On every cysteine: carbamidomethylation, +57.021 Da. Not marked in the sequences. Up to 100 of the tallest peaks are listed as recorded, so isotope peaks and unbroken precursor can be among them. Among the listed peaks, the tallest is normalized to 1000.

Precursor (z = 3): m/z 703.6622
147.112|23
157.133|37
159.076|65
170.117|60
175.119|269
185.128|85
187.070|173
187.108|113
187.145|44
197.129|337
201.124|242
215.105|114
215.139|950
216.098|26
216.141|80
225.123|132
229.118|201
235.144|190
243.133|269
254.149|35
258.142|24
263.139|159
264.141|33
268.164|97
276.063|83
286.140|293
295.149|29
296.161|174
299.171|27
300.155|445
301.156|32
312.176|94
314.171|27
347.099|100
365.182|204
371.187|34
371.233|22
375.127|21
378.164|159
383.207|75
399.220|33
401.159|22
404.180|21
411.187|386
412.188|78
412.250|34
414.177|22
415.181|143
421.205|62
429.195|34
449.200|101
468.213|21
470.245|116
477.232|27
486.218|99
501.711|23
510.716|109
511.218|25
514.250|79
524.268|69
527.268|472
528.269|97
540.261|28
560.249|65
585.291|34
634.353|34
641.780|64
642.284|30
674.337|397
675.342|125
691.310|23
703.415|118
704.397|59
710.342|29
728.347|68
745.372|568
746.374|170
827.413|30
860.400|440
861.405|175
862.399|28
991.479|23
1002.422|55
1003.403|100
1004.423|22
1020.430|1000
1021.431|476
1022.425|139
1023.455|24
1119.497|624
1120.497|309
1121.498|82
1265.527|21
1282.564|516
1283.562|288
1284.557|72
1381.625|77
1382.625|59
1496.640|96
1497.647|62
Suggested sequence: ELADLADVYVCDAFGSAHR
Match confidence: near certain
PTMs: only the fixed ones | Elemental formula: C91H137N25O31S | Precursor error: +0.7 ppm | Share of listed intensity explained: 89% | Bond coverage: 16 of 18 | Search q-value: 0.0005 | Observed mass: 2107.965 Da | Stretches of unproven order: E1-L2, L5-A6
Assignments: 1020.43 y9, 215.14 a2, 1119.50 y10, 745.37 y7, 1282.56 y11, 1021.43 y9 M+1, 527.27 y5, 300.16 int(LAD), 860.40 y8, 674.34 y6, 411.19 b4-H2O, 1120.50 y10 M+1, 286.14 int(ADV), 1283.56 y11 M+1, 243.13 b2, 175.12 y1, 201.12 int(DL-CO), 229.12 int(DL), 235.14 int(VY-CO), 861.41 y8 M+1, 296.16 b3-H2O, 187.07 int(AD), 746.37 y7 M+1, 378.16 int(DVY), 263.14 int(VY), 415.18 int(DLAD), 1022.43 y9 M+2, 225.12 b2-H2O, 675.34 y6 M+1, 470.25 y4, 215.11 int(DV), 187.11 int(DV-CO), 510.72 y9 2+, 449.20 int(ADVY), 347.10 int(CDA), 1003.40 y9-NH3, 528.27 y5 M+1, 1496.64 y13, 312.18 y2, 185.13 int(LA), 276.06 int(CD), 1121.50 y10 M+2, 216.14 a2 M+1, 412.19 b4-H2O M+1, 1381.63 y12, 383.21 y3, 1284.56 y11 M+2, 524.27 b5-H2O, 728.35 b7, 159.08 int(SA), 560.25 y10 2+, 641.78 y11 2+, 1497.65 y13 M+1, 1382.63 y12 M+1, 1002.42 y9-H2O, 157.13 int(LA-CO), 429.20 b4, 371.19 int(ADLA), 264.14 int(VY) M+1, 399.22 int(LADV), 301.16 int(LAD) M+1, 827.41 b8, 642.28 y11 2+ M+1, 295.15 y2-NH3, 710.34 b7-H2O, 862.40 y8 M+2, 314.17 b3, 477.23 int(DVYV), 216.10 int(GSA), 511.22 y9 2+ M+1, 691.31 y12 2+, 501.71 y9-H2O 2+, 1004.42 y9-NH3 M+1, 1265.53 y11-NH3, 375.13 int(VCD)

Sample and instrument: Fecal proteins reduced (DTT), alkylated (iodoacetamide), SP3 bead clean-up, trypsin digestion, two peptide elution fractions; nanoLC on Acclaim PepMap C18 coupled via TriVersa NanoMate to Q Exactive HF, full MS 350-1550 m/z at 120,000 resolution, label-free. Conditions of this sample: organism: human gut metagenome; material: feces. The digest was prepared with trypsin. Instrument = Q Exactive HF.